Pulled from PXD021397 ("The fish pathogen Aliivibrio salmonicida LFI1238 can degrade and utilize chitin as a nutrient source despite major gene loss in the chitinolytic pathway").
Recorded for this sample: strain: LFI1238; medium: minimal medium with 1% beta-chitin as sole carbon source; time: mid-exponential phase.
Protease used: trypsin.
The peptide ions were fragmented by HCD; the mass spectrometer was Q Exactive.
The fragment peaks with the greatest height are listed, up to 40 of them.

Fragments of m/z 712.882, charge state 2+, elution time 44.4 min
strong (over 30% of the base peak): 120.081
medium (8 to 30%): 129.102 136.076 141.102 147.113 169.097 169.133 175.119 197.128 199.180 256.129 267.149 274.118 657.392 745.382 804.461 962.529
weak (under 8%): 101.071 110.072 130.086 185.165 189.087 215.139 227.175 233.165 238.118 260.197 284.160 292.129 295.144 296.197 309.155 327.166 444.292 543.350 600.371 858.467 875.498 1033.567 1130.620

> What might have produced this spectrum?
FFPASAFGGPSVLK (99%)

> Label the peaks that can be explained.
Imm-F 120.08; y1-H2O 129.10; y1-NH3 130.09; int PA-CO 141.10; y1 147.11; int PA 169.10; int PAS-H2O 238.12; int PAS 256.13; y2 260.20; a2 267.15; int PSV 284.16; b2 295.14; int PASA 327.17; y5 543.35; y6 600.37; y7 657.39; y8 804.46; y9-NH3 858.47; y9 875.50; y10 962.53; y11 1033.57; y12 1130.62